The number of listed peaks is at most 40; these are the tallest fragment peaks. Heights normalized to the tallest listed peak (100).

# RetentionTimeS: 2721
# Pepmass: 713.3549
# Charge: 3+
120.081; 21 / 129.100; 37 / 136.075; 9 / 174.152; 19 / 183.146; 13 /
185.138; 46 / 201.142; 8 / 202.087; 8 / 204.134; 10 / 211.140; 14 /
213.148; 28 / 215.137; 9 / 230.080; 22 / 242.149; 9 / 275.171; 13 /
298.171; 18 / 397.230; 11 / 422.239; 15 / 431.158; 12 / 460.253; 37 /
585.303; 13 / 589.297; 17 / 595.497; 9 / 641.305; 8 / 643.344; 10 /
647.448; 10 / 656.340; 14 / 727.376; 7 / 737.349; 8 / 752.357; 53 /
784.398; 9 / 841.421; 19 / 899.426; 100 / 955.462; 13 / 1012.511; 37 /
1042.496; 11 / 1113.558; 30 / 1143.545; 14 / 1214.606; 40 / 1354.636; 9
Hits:
* DNNSPIILQTSNGGAAYFAGK (confident, 99%)
Modifications: none; Theoretical neutral mass: 2137.0440 Da; Precursor mass error: -0.5 ppm; Share of listed intensity explained: 25%; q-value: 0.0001; Observed mass: 2137.043 Da; Order not shown by the fragments: D1-N2, N3-Q9, G20-K21
Assigned peaks: 120.081 imm. F, 136.075 imm. Y, 204.134 y2+, 230.080 b2+, 275.171 y3+, 422.239 y4+, 585.303 y5+, 656.340 y6+, 727.376 y7+, 737.349 b7-NH3+, 784.398 y8+, 841.421 y9+, 955.462 y10+, 1042.496 y11+, 1143.545 y12+
Further peaks fit a co-eluting peptide: VLTTLFYEPSTR, charge 2, m/z 713.88; its peaks: 460.253 y4+, 589.297 y5+, 752.357 y6+, 899.426 y7+, 1012.511 y8+, 1113.558 y9+, 1214.606 y10+

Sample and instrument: The proteins underwent trypsin digestion.